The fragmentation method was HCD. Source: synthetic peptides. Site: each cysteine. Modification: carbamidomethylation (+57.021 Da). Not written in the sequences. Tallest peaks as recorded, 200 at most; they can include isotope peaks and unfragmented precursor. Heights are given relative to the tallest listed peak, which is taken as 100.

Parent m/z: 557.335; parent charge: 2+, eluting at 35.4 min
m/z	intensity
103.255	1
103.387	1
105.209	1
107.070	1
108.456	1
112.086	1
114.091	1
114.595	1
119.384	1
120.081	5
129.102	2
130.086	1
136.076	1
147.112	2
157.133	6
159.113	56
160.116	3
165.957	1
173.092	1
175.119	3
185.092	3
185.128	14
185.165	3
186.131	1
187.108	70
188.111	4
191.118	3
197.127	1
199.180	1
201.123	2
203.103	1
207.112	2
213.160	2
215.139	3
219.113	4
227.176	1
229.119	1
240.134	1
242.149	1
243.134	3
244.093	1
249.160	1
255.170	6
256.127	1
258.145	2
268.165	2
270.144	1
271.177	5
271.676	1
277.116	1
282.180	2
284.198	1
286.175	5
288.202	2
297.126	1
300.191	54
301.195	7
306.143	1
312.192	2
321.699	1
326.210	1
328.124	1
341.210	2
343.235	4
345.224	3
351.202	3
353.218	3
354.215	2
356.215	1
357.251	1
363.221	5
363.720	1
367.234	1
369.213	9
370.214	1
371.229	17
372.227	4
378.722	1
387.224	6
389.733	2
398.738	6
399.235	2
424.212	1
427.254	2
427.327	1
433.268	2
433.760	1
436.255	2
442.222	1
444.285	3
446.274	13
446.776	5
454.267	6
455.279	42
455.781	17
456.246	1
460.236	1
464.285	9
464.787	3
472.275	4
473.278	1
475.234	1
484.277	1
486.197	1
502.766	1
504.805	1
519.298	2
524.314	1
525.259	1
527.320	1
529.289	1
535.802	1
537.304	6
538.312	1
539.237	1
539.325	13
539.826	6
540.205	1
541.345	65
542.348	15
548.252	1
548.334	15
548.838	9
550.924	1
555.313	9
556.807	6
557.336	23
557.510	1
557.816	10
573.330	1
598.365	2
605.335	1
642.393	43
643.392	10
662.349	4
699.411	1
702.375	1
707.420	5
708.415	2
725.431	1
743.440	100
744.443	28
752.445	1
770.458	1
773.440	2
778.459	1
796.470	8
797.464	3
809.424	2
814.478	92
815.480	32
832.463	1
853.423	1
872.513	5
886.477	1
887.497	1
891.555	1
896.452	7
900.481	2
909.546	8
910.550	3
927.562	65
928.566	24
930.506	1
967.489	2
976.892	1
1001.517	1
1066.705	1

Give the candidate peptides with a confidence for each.
SVLATTPVGLR
Match probability: 0.99

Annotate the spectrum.
112.086: imm(R-NH3); 157.133: internal-LA-CO; 159.113: a2+; 160.116: a2+ isotope; 173.092: internal-AT; 175.119: y1+; 185.092: internal-TT-H2O; 185.128: internal-LA; 185.165: internal-VL-CO; 186.131: internal-LA isotope; 187.108: b2+; 188.111: b2+ isotope; 197.127: internal-PV; 203.103: internal-TT; 213.160: internal-VL; 268.165: internal-LAT-H2O; 271.177: y5++; 271.676: y5++ isotope; 282.180: b3-H2O+; 284.198: internal-VLA; 286.175: internal-LAT; 288.202: y2+; 300.191: b3+; 301.195: b3+ isotope; 321.699: y6++; 343.235: a4+; 345.224: y3+; 353.218: b4-H2O+; 363.221: y7-H2O++; 363.720: y7-H2O++ isotope; 367.234: internal-PVGL; 371.229: b4+; 372.227: y7++; 387.224: internal-LATT; 398.738: y8-H2O++; 444.285: a5+; 454.267: b5-H2O+; 455.279: y9-H2O++; 455.781: y9-H2O++ isotope; 464.285: y9++; 464.787: y9++ isotope; 472.275: b5+; 473.278: b5+ isotope; 524.314: y5-NH3+; 541.345: y5+; 542.348: y5+ isotope; 548.334: precursor-H2O++; 548.838: precursor-H2O++ isotope; 555.313: b6-H2O+; 557.336: precursor++; 573.330: b6+; 642.393: y6+; 643.392: y6+ isotope; 725.431: y7-H2O+; 743.440: y7+; 744.443: y7+ isotope; 796.470: y8-H2O+; 814.478: y8+; 815.480: y8+ isotope; 909.546: y9-H2O+; 910.550: y9-H2O+ isotope; 927.562: y9+; 928.566: y9+ isotope

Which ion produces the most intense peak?
The peak at m/z 743.440 is y7+: the last 7 residues (TTPVGLR), charge 1+.

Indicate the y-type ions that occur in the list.
y1, y2, y3, y5, y6, y7, y8 and y9.